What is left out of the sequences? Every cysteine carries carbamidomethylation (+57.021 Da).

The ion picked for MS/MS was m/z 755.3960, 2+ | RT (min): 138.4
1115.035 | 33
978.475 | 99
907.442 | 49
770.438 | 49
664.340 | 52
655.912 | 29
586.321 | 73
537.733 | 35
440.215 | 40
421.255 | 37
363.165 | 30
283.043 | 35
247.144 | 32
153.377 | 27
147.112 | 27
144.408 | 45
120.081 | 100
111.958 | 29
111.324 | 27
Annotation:
m/z 421.255: y3 +VFR
m/z 664.340: y6 +GAD
m/z 907.442: y8 +GW
m/z 978.475: y9 +A
m/z 247.144: b2 +VF
m/z 120.081: imm(F)
Proposed sequence: VFTAIAGWGADVFR 90%
Elemental formula: C72H104N18O18
Theoretical neutral mass: 1508.7776 Da
Matched intensity: 44%
Protein: Aquaporin 7 (AQP7B, A0A671TZU2)
Protein's organism: Sparus aurata
Residues whose order the peaks leave open: V1-F2, T3-I5, G7-W8, G9-D11, V12-R14

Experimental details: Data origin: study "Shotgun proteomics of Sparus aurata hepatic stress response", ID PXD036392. organism=Sparus aurata. Experimental condition: material: liver; trial: overcrowding; time: 54 days. For digestion, trypsin was used. Spectra from Q Exactive.